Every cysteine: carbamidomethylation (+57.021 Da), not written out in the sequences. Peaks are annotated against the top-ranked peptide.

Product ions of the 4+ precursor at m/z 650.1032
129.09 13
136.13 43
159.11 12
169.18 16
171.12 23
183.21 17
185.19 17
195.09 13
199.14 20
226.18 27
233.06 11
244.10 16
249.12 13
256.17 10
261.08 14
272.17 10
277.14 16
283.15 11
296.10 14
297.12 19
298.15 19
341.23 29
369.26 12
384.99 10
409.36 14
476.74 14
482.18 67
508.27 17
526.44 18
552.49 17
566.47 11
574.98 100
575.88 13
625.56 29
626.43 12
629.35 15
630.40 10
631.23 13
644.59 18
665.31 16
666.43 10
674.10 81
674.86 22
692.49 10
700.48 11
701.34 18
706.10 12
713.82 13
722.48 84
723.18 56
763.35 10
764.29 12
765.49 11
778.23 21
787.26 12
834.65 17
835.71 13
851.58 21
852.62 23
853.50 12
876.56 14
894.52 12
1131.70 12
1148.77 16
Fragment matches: [(272.17, "y2+"), (482.18, "y13+++"), (508.27, "b5-H2O+"), (526.44, "b5+ or y9++"), (574.98, "y10++"), (625.56, "y11++ or y17+++"), (674.10, "y12++"), (722.48, "y13++"), (763.35, "b8-H2O+"), (787.26, "y14++"), (851.58, "y7+"), (852.62, "y15++"), (894.52, "b9+"), (1131.70, "y10-NH3+"), (1148.77, "y10+")]
Leading candidate: QTPQAPTGLMEPPTPVTPVVQRPR
Certainty: high
Modified residues: none; Formula: C114H189N33O34S; Mass error: +1.6 ppm; Matched intensity: 39%; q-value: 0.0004; From protein: Synapsin-3 (Syn3, O70441); Position in protein: 69-92; Taxon: Rattus norvegicus; Measured neutral mass: 2596.384 Da

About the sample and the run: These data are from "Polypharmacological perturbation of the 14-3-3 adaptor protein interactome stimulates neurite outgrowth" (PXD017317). Origin (species): Rattus norvegicus. Recorded for this sample: material: cortical neuron lysate; time: 7 days in vitro; extract: GST-14-3-3 epsilon pull-down. Proteolysis was carried out with trypsin. What were the spectra measured on? Orbitrap Fusion. Fragment tolerance: 0.5 m/z.